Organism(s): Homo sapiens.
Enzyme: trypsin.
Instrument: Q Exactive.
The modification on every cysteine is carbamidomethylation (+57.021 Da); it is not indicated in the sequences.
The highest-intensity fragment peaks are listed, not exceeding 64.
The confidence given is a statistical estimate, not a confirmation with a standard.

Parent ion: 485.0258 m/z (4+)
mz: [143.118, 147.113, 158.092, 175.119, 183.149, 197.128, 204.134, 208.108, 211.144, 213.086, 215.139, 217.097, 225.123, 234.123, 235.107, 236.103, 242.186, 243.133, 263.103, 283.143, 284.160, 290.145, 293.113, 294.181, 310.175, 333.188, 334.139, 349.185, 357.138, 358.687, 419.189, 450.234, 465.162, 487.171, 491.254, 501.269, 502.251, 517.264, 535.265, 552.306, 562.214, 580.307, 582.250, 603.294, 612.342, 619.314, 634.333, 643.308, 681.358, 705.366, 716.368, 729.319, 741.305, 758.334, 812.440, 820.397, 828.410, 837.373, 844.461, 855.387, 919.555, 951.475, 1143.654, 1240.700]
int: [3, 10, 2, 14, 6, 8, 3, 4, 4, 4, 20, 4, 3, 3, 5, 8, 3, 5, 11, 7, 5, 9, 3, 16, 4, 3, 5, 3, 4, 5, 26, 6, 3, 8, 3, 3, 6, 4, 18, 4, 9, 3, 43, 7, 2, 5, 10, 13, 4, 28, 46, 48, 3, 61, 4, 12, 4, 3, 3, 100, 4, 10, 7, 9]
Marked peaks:
158.092 → y1-17
175.119 → y1
197.128 → b2
333.188 → y3
358.687 → y8^2
491.254 → y5
612.342 → y13-17^2
619.314 → y7
716.368 → y8
844.461 → y9
1143.654 → y12
1240.700 → y13
Match: VPGSDKLPSVLKPGASAASR
Probability: 0.90
Mods: none
Elemental formula: C84H145N25O27
Monoisotopic mass: 1936.0742 Da
Backbone bonds with an ion: 9 of 19
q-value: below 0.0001
Protein match: Membrane-associated guanylate kinase, WW and PDZ domain-containing protein 2 (MAGI2, Q86UL8)
Position in protein: 1436-1455
Taxon: Homo sapiens
Stretches of unproven order: V1-P2, G3-L7, S9-L11, G14-A15, S16-A17, A18-S19